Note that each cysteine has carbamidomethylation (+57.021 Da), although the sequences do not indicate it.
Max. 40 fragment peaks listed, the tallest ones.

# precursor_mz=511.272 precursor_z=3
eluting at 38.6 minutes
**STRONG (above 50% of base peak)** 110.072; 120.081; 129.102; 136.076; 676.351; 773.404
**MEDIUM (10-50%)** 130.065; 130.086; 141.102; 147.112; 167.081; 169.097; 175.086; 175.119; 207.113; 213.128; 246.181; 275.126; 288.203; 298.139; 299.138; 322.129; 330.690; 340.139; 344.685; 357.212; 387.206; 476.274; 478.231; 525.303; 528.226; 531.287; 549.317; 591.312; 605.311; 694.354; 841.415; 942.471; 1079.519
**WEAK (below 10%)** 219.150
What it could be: {"AYKDLPAPAETEVK": 0.99}
Elemental formula: C69H110N16O23 | Theoretical neutral mass: 1530.7930 Da | Explained intensity: 47% | Backbone bonds with an ion: 9 of 13 | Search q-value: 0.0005 | Taxon: Dreissena polymorpha | Neutral mass: 1530.794 Da
Annotation: 129.10 (y1-H2O) | 130.09 (y1-NH3) | 136.08 (imm(Y)) | 147.11 (y1) | 207.11 (a2) | 246.18 (y2) | 298.14 (PAE internal) | 344.69 (b6++) | 357.21 (y3-H2O) | 387.21 (y7++) | 476.27 (y4) | 478.23 (b4) | 528.23 (PAETE internal) | 591.31 (b5) | 605.31 (y5) | 676.35 (y6) | 773.40 (y7)

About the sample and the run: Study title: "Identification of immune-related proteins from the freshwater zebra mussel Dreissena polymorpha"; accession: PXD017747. The specimen is from Dreissena polymorpha. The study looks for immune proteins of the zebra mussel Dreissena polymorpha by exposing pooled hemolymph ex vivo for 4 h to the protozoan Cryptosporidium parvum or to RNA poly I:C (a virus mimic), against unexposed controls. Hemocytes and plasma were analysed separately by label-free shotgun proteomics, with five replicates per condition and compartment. Peptides were produced with trypsin as the protease. Instrument | Q Exactive HF.